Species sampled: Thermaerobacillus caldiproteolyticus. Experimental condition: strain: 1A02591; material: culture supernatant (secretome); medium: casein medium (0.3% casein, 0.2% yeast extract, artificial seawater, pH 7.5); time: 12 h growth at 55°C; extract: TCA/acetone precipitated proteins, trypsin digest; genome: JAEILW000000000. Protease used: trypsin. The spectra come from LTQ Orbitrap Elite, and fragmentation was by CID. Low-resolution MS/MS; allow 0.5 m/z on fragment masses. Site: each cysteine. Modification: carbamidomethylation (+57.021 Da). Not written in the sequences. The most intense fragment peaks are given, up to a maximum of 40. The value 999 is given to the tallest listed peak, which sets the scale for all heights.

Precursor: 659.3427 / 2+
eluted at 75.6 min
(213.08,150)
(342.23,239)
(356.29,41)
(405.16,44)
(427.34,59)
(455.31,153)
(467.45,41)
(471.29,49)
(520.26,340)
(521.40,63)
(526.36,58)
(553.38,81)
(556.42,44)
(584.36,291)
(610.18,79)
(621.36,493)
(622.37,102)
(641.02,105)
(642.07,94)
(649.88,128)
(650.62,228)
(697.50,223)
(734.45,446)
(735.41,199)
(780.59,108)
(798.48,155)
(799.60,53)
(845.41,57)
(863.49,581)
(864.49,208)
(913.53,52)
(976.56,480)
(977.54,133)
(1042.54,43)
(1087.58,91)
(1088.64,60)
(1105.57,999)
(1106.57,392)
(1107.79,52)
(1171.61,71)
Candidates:
1. VIELELTDEEK, firm
Modifications: none
Matched intensity: 90%
Bond coverage: 9 of 10
Organism: Thermaerobacillus caldiproteolyticus
Neutral mass: 1316.671 Da
Order taken from the database: V1-I2
Peak identities: 213.08 = b2, 342.23 = b3, 405.16 = y3, 427.34 = a4, 455.31 = b4, 520.26 = y4, 521.40 = y4 isotope, 553.38 = y9 2+, 556.42 = a5, 584.36 = b5, 621.36 = y5, 622.37 = y5 isotope, 650.62 = precursor-H2O 2+, 697.50 = b6, 734.45 = y6, 735.41 = y6 isotope, 780.59 = b7-H2O, 798.48 = b7, 799.60 = b7 isotope, 845.41 = y7-H2O, 863.49 = y7, 864.49 = y7 isotope, 913.53 = b8, 976.56 = y8, 977.54 = y8 isotope, 1042.54 = b9, 1087.58 = y9-H2O, 1105.57 = y9, 1106.57 = y9 isotope, 1171.61 = b10